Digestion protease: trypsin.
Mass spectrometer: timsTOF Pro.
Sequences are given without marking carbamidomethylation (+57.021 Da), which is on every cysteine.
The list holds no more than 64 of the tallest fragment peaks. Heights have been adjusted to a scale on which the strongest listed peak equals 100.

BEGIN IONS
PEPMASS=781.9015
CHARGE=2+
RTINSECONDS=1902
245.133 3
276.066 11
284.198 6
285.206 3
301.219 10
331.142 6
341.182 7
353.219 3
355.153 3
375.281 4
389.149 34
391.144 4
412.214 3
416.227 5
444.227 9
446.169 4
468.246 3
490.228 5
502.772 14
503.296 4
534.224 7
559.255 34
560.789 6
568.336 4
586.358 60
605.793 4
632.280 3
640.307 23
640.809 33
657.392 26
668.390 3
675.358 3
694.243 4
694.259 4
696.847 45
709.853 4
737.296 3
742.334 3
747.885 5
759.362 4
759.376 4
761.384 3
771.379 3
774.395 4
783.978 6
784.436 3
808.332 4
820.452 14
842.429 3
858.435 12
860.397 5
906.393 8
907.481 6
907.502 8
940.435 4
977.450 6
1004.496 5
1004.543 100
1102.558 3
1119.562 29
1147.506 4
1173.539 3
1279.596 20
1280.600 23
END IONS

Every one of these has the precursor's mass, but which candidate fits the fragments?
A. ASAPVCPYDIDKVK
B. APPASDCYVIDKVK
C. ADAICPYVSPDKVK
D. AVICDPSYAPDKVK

(D)

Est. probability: 99%
Assigned peaks:
* 1004.543 = y9
* 586.358 = y5
* 696.847 = y12^2+
* 389.149 = internal-ICD
* 559.255 = b5
* 640.809 = y11^2+ iso1
* 1119.562 = y10
* 657.392 = y6
* 640.307 = y11^2+
* 1280.600 = y11 iso1
* 1279.596 = y11
* 820.452 = y7
* 502.772 = y9^2+
* 276.066 = internal-CD
* 444.227 = b4
* 906.393 = b8
* 341.182 = internal-PDK
* 284.198 = b3
* 977.450 = b9
* 907.481 = y8
* 568.336 = y5-H2O
* 1102.558 = y10-NH3